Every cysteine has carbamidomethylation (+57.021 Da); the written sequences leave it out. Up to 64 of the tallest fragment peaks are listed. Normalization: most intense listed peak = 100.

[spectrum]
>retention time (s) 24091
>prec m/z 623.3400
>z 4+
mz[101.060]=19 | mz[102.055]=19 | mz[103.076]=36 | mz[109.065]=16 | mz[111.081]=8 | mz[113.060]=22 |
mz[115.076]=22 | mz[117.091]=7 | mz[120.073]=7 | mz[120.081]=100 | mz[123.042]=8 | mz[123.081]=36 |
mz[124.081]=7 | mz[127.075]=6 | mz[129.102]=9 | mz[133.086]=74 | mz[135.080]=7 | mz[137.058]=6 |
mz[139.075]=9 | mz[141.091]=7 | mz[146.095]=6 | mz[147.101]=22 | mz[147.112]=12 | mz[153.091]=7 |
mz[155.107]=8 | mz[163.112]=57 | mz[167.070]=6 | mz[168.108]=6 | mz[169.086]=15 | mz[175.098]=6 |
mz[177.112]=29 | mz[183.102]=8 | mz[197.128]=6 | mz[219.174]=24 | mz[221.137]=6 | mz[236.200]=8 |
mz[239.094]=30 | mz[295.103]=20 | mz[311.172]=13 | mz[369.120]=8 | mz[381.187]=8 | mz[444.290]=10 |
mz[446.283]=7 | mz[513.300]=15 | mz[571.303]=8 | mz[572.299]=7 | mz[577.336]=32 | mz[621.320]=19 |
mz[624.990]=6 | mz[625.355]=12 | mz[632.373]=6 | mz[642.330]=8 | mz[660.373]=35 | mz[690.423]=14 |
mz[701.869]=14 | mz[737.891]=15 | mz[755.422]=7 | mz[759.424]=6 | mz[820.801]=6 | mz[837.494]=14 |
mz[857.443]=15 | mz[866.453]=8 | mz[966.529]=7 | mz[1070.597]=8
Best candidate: KVDAVFVGTGDLFAAMLLAWTHK (confidence 90%)
Modifications: none; Formula: C117H180N28O30S; Calculated monoisotopic mass: 2489.3141 Da; Precursor mass error: +6.7 ppm; Explained intensity: 25%; Protein match: Pyridoxal kinase (PDXK, O00764); Location: 225-247; Species: Homo sapiens; Residues whose order the peaks leave open: K1-V5, G8-A14, A15-L17, W20-H22
Ions assigned: 147.112: y1+, 571.303: y4+, 642.330: y5+, 755.422: y6+, 1070.597: y9+, 866.453: y16++, 513.300: b5+, 660.373: b6+, 129.102: y1-H2O+, 857.443: y16-H2O++, 701.869: b14-H2O++, 737.891: b15-NH3++, 120.081: immonium F

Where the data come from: The biological source of the sample is Homo sapiens. Experimental condition: extract: multidrug inhibitor bead kinase enrichment; method: 2 m monolithic silica-C18 column, Q Exactive. Digestion: trypsin. The data were collected using HCD fragmentation.